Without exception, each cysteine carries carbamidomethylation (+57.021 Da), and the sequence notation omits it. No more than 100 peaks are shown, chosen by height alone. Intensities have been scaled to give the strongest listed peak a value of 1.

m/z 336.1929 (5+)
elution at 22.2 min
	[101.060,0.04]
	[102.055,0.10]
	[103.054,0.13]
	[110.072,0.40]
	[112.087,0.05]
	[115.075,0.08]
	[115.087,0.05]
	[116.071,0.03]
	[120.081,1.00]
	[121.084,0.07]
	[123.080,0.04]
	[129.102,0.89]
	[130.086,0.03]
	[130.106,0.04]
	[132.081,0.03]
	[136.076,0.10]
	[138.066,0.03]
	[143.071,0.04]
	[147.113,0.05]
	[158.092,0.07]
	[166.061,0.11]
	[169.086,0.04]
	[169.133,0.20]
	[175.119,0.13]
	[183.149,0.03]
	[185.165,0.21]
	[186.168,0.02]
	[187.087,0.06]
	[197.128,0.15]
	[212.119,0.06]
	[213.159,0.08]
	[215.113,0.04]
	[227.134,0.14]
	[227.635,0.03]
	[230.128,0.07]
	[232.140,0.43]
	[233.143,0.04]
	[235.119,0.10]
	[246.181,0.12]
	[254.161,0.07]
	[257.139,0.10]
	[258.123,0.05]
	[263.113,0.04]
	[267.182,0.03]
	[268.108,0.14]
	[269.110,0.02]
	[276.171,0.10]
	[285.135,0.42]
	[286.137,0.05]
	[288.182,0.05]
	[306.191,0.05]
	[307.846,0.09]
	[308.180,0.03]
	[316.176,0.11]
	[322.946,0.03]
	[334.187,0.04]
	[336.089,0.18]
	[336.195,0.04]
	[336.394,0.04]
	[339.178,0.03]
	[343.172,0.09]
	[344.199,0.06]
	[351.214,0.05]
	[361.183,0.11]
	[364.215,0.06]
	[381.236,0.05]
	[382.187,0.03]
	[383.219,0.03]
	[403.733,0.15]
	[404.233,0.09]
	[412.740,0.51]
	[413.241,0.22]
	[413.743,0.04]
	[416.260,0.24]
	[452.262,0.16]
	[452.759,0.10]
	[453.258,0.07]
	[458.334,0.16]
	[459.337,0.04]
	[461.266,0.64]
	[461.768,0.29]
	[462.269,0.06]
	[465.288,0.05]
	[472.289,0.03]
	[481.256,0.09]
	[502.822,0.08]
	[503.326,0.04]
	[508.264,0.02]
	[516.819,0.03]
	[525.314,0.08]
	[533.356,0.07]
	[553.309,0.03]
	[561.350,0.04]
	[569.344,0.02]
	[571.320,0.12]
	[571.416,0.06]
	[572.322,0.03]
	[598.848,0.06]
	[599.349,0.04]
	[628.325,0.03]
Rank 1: FHPVFKPPRPLEGR
Probability correct: 0.99
Chemical formula: C80H121N23O17
Theoretical neutral mass: 1675.9311 Da
Explained intensity: 63%
Backbone bonds with an ion: 11 of 13
From protein: Sperm-associated microtubule inner protein 4 (SPMIP4, Q8N865)
Taxon: Homo sapiens
Stretches of unproven order: F1-H2, P10-L11
Peak labels:
E immonium: 102.055
H immonium: 110.072
R-NH3 immonium: 112.087
F immonium: 120.081
F immonium iso1: 121.084
b2^2: 143.071
y1-NH3: 158.092
internal PV-CO: 169.133
y1: 175.119
internal PV: 197.128
y2-NH3: 215.113
y2: 232.140
y2 iso1: 233.143
internal HP: 235.119
internal PR: 254.161
a2: 257.139
internal FK: 276.171
b2: 285.135
b2 iso1: 286.137
y8^3: 307.846
y8^3 iso1: 308.180
internal HPV: 334.187
precursor^5: 336.195
precursor^5 iso1: 336.394
y3-H2O: 343.172
internal PVF: 344.199
internal PPR: 351.214
y3: 361.183
y6^2: 364.215
b3: 382.187
y7-H2O^2: 403.733
y7-H2O^2 iso1: 404.233
y7^2: 412.740
y7^2 iso1: 413.241
y7^2 iso2: 413.743
y8-H2O^2: 452.262
y8-H2O^2 iso1: 452.759
a4: 453.258
y8^2: 461.266
y8^2 iso1: 461.768
y8^2 iso2: 462.269
internal PVFK: 472.289
b4: 481.256
y9^2: 525.314
y5-H2O: 553.309
internal PPRPL: 561.350
internal PVFKP: 569.344
y5: 571.320
y5 iso1: 572.322
y10^2: 598.848
y10^2 iso1: 599.349
b5: 628.325

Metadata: The sample comes from Homo sapiens. Sample details: material: ejaculated spermatozoa. Protease for the digest: trypsin. For these spectra the fragmentation method was HCD.